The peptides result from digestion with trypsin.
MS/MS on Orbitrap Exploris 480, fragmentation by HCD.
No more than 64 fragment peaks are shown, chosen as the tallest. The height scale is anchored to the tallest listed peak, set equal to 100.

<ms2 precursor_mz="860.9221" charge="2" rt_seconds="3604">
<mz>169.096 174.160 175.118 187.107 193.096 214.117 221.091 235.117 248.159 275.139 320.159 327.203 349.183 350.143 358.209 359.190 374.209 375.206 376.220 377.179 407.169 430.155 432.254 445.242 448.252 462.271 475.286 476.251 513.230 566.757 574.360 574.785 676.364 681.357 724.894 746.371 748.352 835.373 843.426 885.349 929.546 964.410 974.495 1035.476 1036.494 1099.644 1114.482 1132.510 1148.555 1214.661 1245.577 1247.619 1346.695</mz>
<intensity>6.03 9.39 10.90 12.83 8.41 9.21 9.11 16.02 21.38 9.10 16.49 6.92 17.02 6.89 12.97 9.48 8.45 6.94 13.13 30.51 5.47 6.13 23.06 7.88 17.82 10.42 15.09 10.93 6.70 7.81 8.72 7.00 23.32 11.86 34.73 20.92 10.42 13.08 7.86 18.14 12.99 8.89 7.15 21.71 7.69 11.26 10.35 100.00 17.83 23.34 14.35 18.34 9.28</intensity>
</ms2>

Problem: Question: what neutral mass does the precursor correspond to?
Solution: Neutral mass = 2 × (m/z − 1.00728) = 1719.830 Da.

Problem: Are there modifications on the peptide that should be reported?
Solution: No.

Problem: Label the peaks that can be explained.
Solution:
- 214.12: b3
- 248.16: y2
- 320.16: int. VGY
- 349.18: a4
- 376.22: int. YVI
- 377.18: b4
- 448.25: a5
- 476.25: b5
- 513.23: int. PAESGA
- 566.76: y11^2
- 748.35: y7
- 835.37: y8
- 964.41: y9
- 1035.48: y10
- 1114.48: y11-H2O
- 1132.51: y11
- 1245.58: y12

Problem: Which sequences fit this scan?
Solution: GVGYVIPAESGAEQDTK (0.98)